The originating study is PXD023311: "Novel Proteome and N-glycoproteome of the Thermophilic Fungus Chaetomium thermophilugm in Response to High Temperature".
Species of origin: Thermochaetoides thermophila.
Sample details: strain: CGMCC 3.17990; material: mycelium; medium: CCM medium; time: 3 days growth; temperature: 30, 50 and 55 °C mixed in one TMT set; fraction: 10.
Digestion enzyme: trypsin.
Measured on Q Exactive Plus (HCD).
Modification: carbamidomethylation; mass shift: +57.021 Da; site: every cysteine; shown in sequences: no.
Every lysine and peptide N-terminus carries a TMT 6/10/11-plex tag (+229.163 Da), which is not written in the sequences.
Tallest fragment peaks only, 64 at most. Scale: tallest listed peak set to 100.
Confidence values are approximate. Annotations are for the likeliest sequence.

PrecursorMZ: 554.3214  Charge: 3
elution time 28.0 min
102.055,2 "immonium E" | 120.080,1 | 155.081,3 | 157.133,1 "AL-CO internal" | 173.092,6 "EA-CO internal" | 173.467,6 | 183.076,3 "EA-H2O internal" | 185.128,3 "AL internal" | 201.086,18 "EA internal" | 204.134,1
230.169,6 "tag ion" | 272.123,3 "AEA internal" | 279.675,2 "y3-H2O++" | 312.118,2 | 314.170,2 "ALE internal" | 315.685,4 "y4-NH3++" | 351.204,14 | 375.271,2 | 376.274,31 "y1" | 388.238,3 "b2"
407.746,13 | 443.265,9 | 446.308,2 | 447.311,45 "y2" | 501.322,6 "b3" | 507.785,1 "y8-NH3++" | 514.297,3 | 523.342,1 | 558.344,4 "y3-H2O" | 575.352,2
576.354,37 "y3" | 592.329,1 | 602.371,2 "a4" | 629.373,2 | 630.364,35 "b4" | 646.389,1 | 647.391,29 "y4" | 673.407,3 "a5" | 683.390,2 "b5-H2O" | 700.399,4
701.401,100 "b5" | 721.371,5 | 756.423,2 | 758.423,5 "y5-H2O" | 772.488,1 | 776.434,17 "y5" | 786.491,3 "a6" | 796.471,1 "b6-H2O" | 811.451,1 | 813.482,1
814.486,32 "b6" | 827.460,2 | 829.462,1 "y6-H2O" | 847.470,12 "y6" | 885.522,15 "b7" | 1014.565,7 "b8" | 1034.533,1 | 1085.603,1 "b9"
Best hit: SALEAIAEAEAK
Confidence: 0.99
Modifications: only the fixed ones | Theoretical neutral mass: 1659.9449 Da | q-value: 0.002 | From protein: Superoxide dismutase (CTHT_0019550, G0S339) | Organism: Chaetomium thermophilum